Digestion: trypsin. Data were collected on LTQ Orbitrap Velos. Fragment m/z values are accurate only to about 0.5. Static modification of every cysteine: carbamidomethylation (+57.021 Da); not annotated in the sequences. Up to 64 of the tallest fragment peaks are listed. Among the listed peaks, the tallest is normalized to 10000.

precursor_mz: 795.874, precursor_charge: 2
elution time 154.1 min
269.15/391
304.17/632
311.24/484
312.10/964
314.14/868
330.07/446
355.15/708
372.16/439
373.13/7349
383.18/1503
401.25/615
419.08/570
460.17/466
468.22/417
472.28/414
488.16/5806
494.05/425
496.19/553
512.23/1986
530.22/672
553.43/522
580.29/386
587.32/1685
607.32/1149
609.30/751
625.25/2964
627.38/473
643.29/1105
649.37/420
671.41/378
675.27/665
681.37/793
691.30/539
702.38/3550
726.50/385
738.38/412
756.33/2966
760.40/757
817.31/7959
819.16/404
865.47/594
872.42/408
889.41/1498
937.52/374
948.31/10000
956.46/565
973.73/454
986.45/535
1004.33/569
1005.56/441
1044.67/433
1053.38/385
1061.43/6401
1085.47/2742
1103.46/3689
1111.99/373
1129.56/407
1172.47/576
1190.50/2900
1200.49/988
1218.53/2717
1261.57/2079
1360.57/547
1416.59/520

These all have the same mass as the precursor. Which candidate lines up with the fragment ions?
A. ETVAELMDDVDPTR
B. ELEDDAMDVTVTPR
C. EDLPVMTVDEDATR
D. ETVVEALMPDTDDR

Select A (ETVAELMDDVDPTR). Counting the matched b and y ions gives 19 for A, 7 for B, 2 for C and 5 for D.

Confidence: high
Peak identities:
948.31,y8+
817.31,y7+
373.13,y3+
1061.43,y9+
488.16,y4+
1103.46,b10+
702.38,y6+
756.33,b7-H2O+
625.25,b6-H2O+
1190.50,y10+
1085.47,b10-H2O+
1218.53,b11+
1261.57,y11+
512.23,b5-H2O+
587.32,y5+
383.18,b4-H2O+
889.41,b8+
643.29,b6+
1200.49,b11-H2O+
312.10,b3-H2O+
355.15,y3-H2O+
530.22,b5+
401.25,b4+
1172.47,y10-H2O+
1004.33,b9+
1360.57,y12+
986.45,b9-H2O+
1416.59,b13+
330.07,b3+